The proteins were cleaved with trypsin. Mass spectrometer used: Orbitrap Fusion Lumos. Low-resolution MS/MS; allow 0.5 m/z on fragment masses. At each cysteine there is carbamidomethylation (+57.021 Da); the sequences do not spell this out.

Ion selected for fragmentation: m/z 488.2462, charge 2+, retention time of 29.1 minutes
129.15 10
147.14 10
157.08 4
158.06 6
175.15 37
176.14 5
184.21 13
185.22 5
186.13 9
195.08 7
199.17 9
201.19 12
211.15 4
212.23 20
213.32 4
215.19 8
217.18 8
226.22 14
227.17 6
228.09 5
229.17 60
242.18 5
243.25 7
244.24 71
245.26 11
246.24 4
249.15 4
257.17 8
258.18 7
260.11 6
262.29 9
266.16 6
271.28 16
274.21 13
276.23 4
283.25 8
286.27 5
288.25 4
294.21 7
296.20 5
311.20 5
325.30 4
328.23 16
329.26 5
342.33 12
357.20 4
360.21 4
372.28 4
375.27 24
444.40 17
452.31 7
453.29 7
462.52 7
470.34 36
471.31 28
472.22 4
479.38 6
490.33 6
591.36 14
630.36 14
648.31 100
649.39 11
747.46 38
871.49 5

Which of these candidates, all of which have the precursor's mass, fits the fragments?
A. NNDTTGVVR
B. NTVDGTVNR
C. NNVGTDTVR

Choice C (NNVGTDTVR). b and y ions matched to peaks: 6 for A, 2 for B and 11 for C.

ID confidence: almost certain, 99%
Fragment annotation: 175.15 (y1), 274.21 (y2), 375.27 (y3), 490.33 (y4), 591.36 (y5), 296.20 (y5++), 648.31 (y6), 747.46 (y7), 229.17 (b2), 328.23 (b3), 157.08 (y1-H2O), 158.06 (y1-NH3), 257.17 (y2-NH3), 630.36 (y6-H2O), 211.15 (b2-H2O), 212.23 (b2-NH3), 311.20 (b3-NH3), 201.19 (a2), 479.38 (precursor-H2O++), 649.39 (y6 isotope)